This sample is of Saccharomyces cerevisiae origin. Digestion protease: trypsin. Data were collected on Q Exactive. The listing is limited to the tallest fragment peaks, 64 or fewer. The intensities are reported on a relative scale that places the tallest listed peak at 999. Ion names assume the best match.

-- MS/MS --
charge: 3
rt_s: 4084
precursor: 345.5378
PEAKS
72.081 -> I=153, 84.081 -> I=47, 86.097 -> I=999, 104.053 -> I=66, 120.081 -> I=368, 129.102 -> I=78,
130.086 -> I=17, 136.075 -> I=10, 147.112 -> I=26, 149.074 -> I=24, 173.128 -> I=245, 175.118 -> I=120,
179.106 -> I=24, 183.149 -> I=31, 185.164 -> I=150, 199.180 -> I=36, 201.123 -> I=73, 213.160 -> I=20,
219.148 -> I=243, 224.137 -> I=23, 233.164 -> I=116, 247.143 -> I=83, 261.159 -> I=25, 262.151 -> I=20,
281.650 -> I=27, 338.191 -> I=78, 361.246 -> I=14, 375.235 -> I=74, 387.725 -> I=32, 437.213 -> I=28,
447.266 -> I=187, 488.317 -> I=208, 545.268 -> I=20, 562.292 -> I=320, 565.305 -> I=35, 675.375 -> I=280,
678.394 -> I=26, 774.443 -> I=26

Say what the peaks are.
| m/z | ion |
|---|---|
| 175.12 | y1 +R |
| 447.27 | y4 +GSK |
| 224.14 | y4++ |
| 562.29 | y5 +D |
| 281.65 | y5++ |
| 675.38 | y6 +I |
| 338.19 | y6++ |
| 774.44 | y7 +V |
| 387.73 | y7++ |
| 261.16 | b2 +IF |
| 545.27 | y5-NH3 |
| 233.16 | a2 |
| 185.16 | int(VI-CO) |
| 213.16 | int(VI) |
| 219.15 | int(FV-CO) |
| 247.14 | int(FV) |
| 72.08 | imm(V) |
| 84.08 | imm(K-NH3) |
| 86.10 | imm(L/I) |
| 120.08 | imm(F) |

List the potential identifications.
IFVIDGSKR
Confidence in the match: 99%

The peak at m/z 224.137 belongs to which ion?
m/z 224.137 is due to y4++, that is, the last 4 residues (GSKR), charge 2+.

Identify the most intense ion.
For m/z 86.097, the assignment is imm(L/I): the immonium ion of leucine or isoleucine.